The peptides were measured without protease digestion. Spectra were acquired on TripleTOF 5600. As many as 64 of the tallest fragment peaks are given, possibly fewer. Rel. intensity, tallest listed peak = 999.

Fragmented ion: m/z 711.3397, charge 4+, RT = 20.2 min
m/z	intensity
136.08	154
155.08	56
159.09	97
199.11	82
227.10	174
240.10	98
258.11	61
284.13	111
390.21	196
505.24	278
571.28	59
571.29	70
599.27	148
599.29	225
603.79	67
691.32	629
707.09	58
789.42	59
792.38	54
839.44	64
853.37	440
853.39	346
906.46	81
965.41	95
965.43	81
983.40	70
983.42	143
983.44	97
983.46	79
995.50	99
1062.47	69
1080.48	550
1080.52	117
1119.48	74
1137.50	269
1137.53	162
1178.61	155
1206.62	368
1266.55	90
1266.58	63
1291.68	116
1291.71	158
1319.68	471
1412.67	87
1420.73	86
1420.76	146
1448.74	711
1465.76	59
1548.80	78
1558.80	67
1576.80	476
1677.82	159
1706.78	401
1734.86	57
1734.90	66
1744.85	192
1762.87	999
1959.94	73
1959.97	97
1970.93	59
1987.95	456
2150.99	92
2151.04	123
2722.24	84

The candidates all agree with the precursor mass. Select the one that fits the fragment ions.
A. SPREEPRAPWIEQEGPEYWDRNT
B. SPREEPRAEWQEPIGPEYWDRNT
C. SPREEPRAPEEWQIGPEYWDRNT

The answer is A.

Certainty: 99%
Annotation:
1762.87 → b15
1448.74 → b12
691.32 → y5
1080.48 → y8
1576.80 → b13
1319.68 → b11
1206.62 → b10
853.39 → b14++
505.24 → y4
1137.50 → y9
390.21 → y3
1744.85 → b15-H2O
227.10 → b4-NH3++
1291.71 → a11
1178.61 → a10
136.08 → imm(Y)
599.27 → b5
983.42 → y7
284.13 → EGP internal
240.10 → EQ-H2O internal
159.09 → imm(W)
965.41 → y7-H2O
1266.55 → y10
1420.73 → a12
906.46 → b8-NH3
1548.80 → a13
1119.48 → y9-H2O
571.29 → a5
1062.47 → y8-H2O
1558.80 → b13-H2O
603.79 → b10++
258.11 → EQ internal
1970.93 → b17-H2O
707.09 → precursor-NH3++++
1734.86 → a15
155.08 → GP internal